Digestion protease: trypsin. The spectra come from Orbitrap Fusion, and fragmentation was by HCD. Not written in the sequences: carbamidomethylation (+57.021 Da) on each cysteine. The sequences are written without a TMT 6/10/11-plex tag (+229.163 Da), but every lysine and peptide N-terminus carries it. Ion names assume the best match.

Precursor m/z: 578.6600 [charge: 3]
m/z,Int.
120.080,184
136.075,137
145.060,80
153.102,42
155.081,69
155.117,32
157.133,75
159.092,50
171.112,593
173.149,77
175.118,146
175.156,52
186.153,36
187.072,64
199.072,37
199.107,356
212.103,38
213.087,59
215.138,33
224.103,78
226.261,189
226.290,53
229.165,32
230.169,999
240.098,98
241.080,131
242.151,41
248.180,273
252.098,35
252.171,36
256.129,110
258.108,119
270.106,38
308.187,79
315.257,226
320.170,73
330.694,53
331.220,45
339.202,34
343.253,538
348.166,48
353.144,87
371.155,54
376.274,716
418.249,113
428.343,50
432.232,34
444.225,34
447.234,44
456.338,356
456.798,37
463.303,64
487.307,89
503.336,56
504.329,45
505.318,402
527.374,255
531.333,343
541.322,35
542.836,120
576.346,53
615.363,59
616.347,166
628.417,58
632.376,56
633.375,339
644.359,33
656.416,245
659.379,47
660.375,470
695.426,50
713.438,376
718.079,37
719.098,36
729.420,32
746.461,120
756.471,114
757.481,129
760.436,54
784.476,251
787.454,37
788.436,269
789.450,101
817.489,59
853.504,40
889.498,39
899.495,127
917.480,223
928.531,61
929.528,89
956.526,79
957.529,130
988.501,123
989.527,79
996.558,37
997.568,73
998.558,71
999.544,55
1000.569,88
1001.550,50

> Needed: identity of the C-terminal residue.
Residue: lysine (K).

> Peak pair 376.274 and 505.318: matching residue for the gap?
The gap amounts to 129.044; the matching residue is glutamate (E) at residue mass 129.043.

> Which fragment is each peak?
230.169 (tag ion), 308.187 (y3-H2O²⁺), 331.220 (b1), 376.274 (y1), 418.249 (b2), 487.307 (y2-H2O), 503.336 (a3), 505.318 (y2), 531.333 (b3), 615.363 (y3-H2O), 616.347 (y3-NH3), 632.376 (a4), 633.375 (y3), 660.375 (b4), 746.461 (y4), 760.436 (a5), 788.436 (b5), 817.489 (y5), 917.480 (b6), 928.531 (y6-H2O), 929.528 (y6-NH3), 988.501 (b7)

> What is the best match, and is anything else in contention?
TSIEQEALQEK [99%]